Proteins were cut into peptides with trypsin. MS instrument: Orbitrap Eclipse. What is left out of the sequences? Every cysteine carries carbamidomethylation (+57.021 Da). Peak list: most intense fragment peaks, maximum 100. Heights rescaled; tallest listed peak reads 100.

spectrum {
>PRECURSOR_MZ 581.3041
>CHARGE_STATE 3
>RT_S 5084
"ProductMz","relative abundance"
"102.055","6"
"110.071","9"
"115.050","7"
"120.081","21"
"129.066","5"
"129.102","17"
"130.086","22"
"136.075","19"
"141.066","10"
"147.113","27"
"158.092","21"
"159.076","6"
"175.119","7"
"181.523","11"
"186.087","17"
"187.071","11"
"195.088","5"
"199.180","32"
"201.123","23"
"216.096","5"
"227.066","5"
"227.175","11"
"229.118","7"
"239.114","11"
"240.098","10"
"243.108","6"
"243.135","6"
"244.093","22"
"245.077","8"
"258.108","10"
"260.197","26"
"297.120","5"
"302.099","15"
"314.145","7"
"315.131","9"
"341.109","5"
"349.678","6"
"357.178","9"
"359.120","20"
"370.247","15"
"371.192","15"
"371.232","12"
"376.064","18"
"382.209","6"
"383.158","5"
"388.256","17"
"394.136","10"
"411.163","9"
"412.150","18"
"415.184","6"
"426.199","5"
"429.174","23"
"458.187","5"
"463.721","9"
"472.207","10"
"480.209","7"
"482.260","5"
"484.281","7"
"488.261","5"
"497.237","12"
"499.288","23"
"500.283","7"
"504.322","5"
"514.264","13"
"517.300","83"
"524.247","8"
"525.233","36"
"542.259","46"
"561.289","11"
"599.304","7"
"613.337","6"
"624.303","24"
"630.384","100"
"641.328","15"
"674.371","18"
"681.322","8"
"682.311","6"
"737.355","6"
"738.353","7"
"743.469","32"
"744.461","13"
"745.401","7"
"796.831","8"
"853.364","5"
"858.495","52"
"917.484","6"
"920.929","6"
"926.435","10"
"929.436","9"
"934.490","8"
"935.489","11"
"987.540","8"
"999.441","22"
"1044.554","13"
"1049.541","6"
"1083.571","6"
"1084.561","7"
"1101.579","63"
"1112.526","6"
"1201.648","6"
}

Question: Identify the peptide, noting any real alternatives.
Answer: NAGADLVGGEDLIEQIK (confidence 0.99)

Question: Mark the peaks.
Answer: 147.113 (y(1)), 260.197 (y(2)), 388.256 (y(3)), 517.300 (y(4)), 630.384 (y(5)), 743.469 (y(6)), 858.495 (y(7)), 987.540 (y(8)), 1044.554 (y(9)), 1101.579 (y(10)), 186.087 (b(2)), 243.108 (b(3)), 314.145 (b(4)), 429.174 (b(5)), 542.259 (b(6)), 641.328 (b(7)), 999.441 (b(11)), 1112.526 (b(12)), 129.102 (y(1)-H2O), 130.086 (y(1)-NH3), 370.247 (y(3)-H2O), 371.232 (y(3)-NH3), 499.288 (y(4)-H2O), 514.264 (y(9)-NH3(2+)), 1083.571 (y(10)-H2O), 1084.561 (y(10)-NH3), 297.120 (b(4)-NH3), 411.163 (b(5)-H2O), 412.150 (b(5)-NH3), 524.247 (b(6)-H2O), 525.233 (b(6)-NH3), 624.303 (b(7)-NH3), 681.322 (b(8)-NH3), 737.355 (b(9)-H2O), 158.092 (a(2)), 115.050 (int. GG), 129.066 (int. AG), 159.076 (int. AD-CO), 187.071 (int. AD), 199.180 (int. LI-CO), 201.123 (int. DL-CO), 227.066 (int. ED-H2O), 227.175 (int. LI), 229.118 (int. DL), 240.098 (int. EQ-H2O), 243.135 (int. IE), 244.093 (int. GAD), 245.077 (int. ED), 258.108 (int. EQ), 302.099 (int. GED), 315.131 (int. AGAD), 357.178 (int. GADL), 359.120 (int. GGED), 371.192 (int. IEQ), 415.184 (int. GEDL), 484.281 (int. LIEQ), 102.055 (imm. E)

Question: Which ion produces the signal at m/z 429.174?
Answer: The ion observed at m/z 429.174 is b(5). It represents the first 5 residues (NAGAD), charge 1+.

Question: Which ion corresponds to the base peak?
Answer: What appears at m/z 630.384 is y(5), namely the last 5 residues (IEQIK), charge 1+.